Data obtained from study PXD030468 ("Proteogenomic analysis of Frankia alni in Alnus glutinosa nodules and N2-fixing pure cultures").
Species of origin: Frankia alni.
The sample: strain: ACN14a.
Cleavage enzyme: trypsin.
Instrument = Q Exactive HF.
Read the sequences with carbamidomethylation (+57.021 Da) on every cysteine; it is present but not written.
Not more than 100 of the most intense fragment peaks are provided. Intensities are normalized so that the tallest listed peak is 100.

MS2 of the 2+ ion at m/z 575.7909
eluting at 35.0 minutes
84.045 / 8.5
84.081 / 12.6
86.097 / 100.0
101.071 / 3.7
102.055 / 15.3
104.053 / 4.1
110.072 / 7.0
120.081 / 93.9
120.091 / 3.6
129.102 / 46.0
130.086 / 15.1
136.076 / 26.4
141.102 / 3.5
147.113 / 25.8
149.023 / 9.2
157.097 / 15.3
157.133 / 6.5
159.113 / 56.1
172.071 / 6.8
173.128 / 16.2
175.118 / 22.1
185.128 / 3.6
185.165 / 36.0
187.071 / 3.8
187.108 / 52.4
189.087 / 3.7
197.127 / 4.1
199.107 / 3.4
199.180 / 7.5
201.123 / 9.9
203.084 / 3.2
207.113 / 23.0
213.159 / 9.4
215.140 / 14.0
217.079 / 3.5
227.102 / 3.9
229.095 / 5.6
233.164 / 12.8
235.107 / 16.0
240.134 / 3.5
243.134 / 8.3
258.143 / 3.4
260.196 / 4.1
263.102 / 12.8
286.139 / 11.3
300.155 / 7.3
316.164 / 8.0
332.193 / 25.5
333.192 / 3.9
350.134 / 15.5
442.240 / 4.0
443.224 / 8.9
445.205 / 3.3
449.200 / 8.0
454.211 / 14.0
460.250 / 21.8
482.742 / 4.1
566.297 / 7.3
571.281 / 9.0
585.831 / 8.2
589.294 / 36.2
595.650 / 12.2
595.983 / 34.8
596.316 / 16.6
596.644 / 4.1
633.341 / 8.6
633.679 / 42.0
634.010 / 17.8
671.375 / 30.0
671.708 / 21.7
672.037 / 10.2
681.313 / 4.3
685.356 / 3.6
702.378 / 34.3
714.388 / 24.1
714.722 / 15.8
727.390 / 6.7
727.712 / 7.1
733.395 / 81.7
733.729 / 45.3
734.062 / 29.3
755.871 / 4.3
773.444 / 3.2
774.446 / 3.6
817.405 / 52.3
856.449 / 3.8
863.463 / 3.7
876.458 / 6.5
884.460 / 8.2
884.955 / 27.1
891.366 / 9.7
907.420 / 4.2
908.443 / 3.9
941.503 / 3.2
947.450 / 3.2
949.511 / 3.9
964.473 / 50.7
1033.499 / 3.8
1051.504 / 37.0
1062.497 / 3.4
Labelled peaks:
* 147.113 = y1+
* 332.193 = y3+
* 460.250 = y4+
* 589.294 = y5+
* 702.378 = y6+
* 817.405 = y7+
* 964.473 = y8+
* 482.742 = y8++
* 1051.504 = y9+
* 187.108 = b2+
* 449.200 = b4+
* 129.102 = y1-H2O+
* 130.086 = y1-NH3+
* 258.143 = y2-NH3+
* 442.240 = y4-H2O+
* 443.224 = y4-NH3+
* 571.281 = y5-H2O+
* 685.356 = y6-NH3+
* 947.450 = y8-NH3+
* 1033.499 = y9-H2O+
* 316.164 = b3-H2O+
* 159.113 = a2+
* 207.113 = internal SF-CO
* 215.140 = internal IE-CO
* 235.107 = internal SF
* 243.134 = internal IE
* 263.102 = internal FD
* 350.134 = internal SFD
* 84.045 = immonium E-H2O
* 84.081 = immonium K-NH3
* 86.097 = immonium L/I
* 101.071 = immonium Q
* 102.055 = immonium E
* 120.081 = immonium F
Suggested sequence: VSFDIEQGQK
Conf.: 99%
Other possibilities: nothing close
Mods: none
Monoisotopic mass: 1149.5666 Da
Error: +0.6 ppm
Matched intensity: 51%
Source protein: Major cold shock protein 7.4, transcription antiterminator of hns, ssDNA-binding property (cspA, Q0REX3)
Protein positions: 43-52
Residues whose order the peaks leave open: G8-Q9